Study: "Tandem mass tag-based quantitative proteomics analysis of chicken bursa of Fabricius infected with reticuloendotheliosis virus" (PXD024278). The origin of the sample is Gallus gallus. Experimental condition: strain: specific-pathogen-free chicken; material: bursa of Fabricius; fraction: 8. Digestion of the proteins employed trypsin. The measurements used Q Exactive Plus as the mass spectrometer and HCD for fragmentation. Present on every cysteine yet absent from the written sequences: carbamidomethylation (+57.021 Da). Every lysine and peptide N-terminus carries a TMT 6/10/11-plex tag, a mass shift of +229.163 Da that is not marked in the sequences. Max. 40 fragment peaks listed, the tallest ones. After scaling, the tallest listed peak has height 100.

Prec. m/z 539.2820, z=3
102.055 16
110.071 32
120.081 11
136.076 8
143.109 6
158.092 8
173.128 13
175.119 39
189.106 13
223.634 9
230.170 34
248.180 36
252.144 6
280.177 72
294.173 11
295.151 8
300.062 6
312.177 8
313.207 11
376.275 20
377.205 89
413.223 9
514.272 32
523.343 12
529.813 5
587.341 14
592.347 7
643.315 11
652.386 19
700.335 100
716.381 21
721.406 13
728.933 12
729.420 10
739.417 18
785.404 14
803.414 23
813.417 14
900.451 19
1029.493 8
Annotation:
E immonium	102.055
H immonium	110.071
y1-NH3	158.092
y1	175.119
whole tag	230.170
y2-NH3	295.151
y2	312.177
b1	377.205
y3	413.223
y4	514.272
b3-CH4SO	523.343
b3	587.341
y5	643.315
b4-CH4SO	652.386
y6	700.335
b4	716.381
b5-CH4SO	739.417
b5-H2O	785.404
b5	803.414
y7	813.417
y8	900.451
y9	1029.493
Sequences that fit: {"M[+15.9949]PLESLGETTHR": "confident"}
Mods: oxidation on M1
Molecular formula: C65[13C]4H115N18[15N]O23S
Monoisotopic mass: 1614.8238 Da
Intensity explained: 67%
Cleavages seen: 10 of 11
Source protein: WD repeat domain 75 (WDR75, A0A8V0YHC2)
Observed mass: 1614.824 Da
Order not shown by the fragments: P2-L3